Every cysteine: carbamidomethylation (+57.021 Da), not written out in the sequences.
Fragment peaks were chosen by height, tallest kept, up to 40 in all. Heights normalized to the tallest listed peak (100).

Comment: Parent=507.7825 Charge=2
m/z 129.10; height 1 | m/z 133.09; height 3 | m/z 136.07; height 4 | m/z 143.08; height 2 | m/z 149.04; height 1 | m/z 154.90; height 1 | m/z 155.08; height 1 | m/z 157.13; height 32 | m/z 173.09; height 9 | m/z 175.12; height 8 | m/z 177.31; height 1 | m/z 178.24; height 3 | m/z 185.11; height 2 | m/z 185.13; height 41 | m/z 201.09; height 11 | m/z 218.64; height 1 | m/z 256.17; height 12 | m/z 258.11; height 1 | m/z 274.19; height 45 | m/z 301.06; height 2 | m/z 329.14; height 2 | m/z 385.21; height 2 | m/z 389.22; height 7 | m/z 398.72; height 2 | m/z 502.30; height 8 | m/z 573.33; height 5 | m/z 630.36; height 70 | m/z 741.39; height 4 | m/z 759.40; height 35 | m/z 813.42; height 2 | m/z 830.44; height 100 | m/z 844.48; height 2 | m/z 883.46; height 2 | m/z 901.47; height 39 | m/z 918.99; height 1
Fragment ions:
175.12 → y1
274.19 → y2
389.22 → y3
502.30 → y4
573.33 → y5
630.36 → y6
759.40 → y7
830.44 → y8
901.47 → y9
185.13 → b2
256.17 → b3
385.21 → b4
813.42 → y8-NH3
883.46 → y9-H2O
157.13 → a2
143.08 → int AA
173.09 → int AE-CO
201.09 → int AE
258.11 → int AEG
329.14 → int AAEG
Candidates, best first:
#1 LAAEGALDVR [confident]
Mods: none; Mass error: -0.1 ppm; Backbone bonds with an ion: 9 of 9; Source protein: Tyrosine-protein phosphatase non-receptor type 9 (LOC113503407, A0A7E5WK41); Location: 628-637; Organism: Trichoplusia ni; Measured neutral mass: 1013.550 Da; Order not shown by the fragments: none

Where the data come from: Species in the dataset: Spodoptera frugiperda and Trichoplusia ni. Recorded for this sample: strain: High Five; material: cells; extract: tryptic peptides, high pH reversed-phase prefractionated; method: MaxQuant Andromeda peak list, HCD FTMS. Proteins were digested with trypsin. The software merged each recognised isotope cluster into one peak at charge 1.